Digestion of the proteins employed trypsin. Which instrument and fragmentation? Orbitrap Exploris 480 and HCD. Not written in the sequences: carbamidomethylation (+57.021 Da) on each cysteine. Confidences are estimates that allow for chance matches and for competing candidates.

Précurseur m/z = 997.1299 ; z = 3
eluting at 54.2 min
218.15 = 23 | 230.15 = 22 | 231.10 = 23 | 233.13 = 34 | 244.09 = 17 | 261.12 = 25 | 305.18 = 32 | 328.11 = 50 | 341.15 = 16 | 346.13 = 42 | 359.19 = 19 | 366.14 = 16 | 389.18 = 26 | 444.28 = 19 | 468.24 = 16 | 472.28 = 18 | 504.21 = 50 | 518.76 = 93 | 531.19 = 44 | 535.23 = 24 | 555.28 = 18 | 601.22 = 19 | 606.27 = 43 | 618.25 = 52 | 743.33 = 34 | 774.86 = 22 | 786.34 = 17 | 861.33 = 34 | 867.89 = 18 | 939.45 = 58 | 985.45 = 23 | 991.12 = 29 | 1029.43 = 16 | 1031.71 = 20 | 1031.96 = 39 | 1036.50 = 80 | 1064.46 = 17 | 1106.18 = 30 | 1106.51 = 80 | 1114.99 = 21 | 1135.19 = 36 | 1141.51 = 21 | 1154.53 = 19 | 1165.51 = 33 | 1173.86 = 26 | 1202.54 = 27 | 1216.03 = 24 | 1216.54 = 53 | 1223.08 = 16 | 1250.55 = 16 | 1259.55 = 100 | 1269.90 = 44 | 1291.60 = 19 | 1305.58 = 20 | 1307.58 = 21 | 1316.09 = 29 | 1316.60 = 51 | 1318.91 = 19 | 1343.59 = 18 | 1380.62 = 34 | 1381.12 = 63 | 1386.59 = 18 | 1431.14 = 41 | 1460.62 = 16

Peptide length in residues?
It contains 28 residues.

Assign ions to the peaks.
- 1259.55: y24²⁺
- 1381.12: y26²⁺+i
- 1216.54: y23²⁺+i
- 1316.60: y25²⁺+i
- 1431.14: y27²⁺
- 1380.62: y26²⁺
- 1165.51: y22²⁺
- 305.18: y3
- 991.12: p-H2O³⁺
- 1316.09: y25²⁺
- 1216.03: y23²⁺
- 218.15: y2
- 774.86: y15²⁺
- 230.15: b2
- 1114.99: y21²⁺
- 1307.58: y25-NH3²⁺
- 1305.58: y13
- 359.19: b3
- 444.28: a4
- 867.89: y17²⁺
- 555.28: y5
- 472.28: b4
- 1064.46: y20²⁺
- 1250.55: y24-H2O²⁺
- 468.24: y4

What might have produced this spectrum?
KTEISTTTTYEGESRPSSGMSGFSYSAK (very high)